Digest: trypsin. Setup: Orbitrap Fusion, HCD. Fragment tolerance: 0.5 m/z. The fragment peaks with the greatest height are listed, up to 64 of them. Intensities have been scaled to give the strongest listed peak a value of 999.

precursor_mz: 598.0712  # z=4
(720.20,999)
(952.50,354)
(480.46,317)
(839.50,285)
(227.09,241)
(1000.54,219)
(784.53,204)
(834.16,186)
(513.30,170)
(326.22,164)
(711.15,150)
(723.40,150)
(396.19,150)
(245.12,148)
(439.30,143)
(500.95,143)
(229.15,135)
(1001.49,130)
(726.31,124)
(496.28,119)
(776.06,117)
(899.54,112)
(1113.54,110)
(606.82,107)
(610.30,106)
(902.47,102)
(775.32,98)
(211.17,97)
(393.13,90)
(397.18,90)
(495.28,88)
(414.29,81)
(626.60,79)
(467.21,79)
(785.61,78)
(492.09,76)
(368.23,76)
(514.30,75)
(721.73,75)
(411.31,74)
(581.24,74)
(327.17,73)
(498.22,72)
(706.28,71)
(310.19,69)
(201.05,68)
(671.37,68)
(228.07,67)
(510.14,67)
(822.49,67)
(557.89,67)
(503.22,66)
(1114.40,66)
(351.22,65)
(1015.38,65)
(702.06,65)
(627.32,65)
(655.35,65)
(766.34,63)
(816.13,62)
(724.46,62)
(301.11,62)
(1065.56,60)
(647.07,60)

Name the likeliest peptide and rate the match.
ENGLVPIVEPEVLTDGSHDIKK (confidence 0.99)

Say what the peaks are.
720.20: y(13)²⁺
480.46: y(13)³⁺
227.09: b(2)-NH3
1000.54: y(9)
784.53: y(7) or y(14)²⁺
834.16: y(15)²⁺
513.30: b(5)
723.40: b(7)
396.19: b(4)-H2O
500.95: y(9)²⁺
496.28: b(5)-NH3
899.54: y(8)
1113.54: y(10)
606.82: y(11)²⁺
610.30: b(6)
495.28: b(5)-H2O
414.29: b(4)
514.30: b(5) iso1
671.37: y(12)²⁺
822.49: b(8)
503.22: y(4)
1114.40: y(10) iso1
724.46: b(7) iso1
301.11: b(3)

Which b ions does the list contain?
b3, b4, b5, b6, b7 and b8.

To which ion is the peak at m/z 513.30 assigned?
Ion b(5) is the peak at m/z 513.30: the first 5 residues (ENGLV), charge 1+.